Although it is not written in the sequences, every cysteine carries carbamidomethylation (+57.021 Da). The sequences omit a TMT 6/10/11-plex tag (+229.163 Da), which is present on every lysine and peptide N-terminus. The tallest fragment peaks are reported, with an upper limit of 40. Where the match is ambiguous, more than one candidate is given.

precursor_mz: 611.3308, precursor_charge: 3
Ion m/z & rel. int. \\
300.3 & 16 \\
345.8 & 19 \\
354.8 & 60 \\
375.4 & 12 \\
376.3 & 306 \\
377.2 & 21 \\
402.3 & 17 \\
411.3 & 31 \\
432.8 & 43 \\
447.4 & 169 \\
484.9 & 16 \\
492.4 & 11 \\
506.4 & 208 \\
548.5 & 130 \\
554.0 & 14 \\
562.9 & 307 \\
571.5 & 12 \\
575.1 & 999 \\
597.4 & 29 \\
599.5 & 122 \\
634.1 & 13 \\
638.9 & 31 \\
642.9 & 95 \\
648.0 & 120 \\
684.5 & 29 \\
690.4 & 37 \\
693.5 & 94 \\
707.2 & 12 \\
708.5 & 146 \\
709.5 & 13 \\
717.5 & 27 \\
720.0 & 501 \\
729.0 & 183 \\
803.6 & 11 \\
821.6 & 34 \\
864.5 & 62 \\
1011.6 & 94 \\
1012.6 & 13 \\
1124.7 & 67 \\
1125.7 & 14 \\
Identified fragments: 376.3 (y1); 447.4 (y2); 548.5 (y3); 708.5 (y4); 354.8 (y4^2); 821.6 (y5); 411.3 (y5^2); 717.5 (b5); 864.5 (b6); 432.8 (b6^2); 1011.6 (b7); 506.4 (b7^2); 1124.7 (b8); 562.9 (b8^2); 642.9 (b9^2); 693.5 (b10^2); 729.0 (b11^2); 690.4 (y4-H2O); 684.5 (b10-H2O^2); 720.0 (b11-H2O^2); 377.2 (y1 M+1); 709.5 (y4 M+1); 1012.6 (b7 M+1); 1125.7 (b8 M+1)
Proposed sequence: TNGSQFFICTAK [very strong]
PTMs: only the fixed ones
Molecular formula: C76[13C]8H132N18[15N]2O23S
Calculated monoisotopic mass: 1830.9704 Da
Precursor mass error: +0.1 ppm
Matched intensity: 65%
Bonds covered: 7 of 11
Neutral mass: 1830.971 Da
Peptide ends: one end was not made by the enzyme
Residues the ladder does not order: T1-Q5

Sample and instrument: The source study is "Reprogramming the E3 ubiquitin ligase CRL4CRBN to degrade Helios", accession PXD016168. Organism: Homo sapiens. The sample: run type: fraction series; strain: Jurkat; material: cells; health: T-cell acute lymphoblastic leukemia cell line; time: 4 hours; tmt channels: vehicle (DMSO) x3, ALV1 1 µM, ALV2 1 µM; fraction: 24. Protein digestion was performed with trypsin. The fragmentation method was CID, and the measurements were made on Orbitrap Fusion Lumos. Fragment tolerance: 0.5 m/z.